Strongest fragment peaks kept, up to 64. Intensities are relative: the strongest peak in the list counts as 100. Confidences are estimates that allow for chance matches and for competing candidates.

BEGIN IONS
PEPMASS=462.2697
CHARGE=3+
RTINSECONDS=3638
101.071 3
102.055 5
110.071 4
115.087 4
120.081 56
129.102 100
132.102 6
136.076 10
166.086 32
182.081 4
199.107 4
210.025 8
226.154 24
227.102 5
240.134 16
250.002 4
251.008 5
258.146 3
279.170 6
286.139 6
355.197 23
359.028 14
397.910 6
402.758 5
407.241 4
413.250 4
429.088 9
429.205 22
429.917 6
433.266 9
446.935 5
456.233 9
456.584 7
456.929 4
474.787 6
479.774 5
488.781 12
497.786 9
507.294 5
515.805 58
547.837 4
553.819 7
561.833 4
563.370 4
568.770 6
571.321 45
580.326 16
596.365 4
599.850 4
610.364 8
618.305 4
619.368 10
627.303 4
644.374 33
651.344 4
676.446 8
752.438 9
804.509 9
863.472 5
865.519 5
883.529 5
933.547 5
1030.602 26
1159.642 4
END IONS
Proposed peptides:
1) PKEPEQLRKLF (confidence 0.99)
PTMs: none
Calculated monoisotopic mass: 1383.7874 Da
Intensity explained: 56%
Cleavages seen: 9 of 10
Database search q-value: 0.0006
Precursor neutral mass: 1383.787 Da
Specificity: one end was not made by the enzyme
Order not fixed by the main ion series: R8-K9
Interpreted peaks: Q immonium 101.071, E immonium 102.055, F immonium 120.081, y1 166.086, internal EP-CO 199.107, b2 226.154, internal EP 227.102, internal KE-H2O 240.134, internal KE 258.146, y2 279.170, b3 355.197, y6++ 402.758, y10+++ 429.917, y8-NH3++ 507.294, y8++ 515.805, b9++ 553.819, y4 563.370, y9-H2O++ 571.321, y9++ 580.326, b10++ 610.364, y10++ 644.374, y5 676.446, internal PEQLRK 752.438, y6 804.509, y7 933.547, y8 1030.602, y9 1159.642

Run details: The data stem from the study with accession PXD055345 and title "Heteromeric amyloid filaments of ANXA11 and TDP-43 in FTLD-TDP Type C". Biological source: Homo sapiens. Conditions of this sample: material: prefrontal cortex, sarkosyl-insoluble filament extract; clinical group: FTLD-TDP type C; extract: sarkosyl-insoluble, chymotrypsin digest; fraction: 4. Digestion: chymotrypsin. The instrument was Q Exactive Plus, and the fragmentation method was HCD.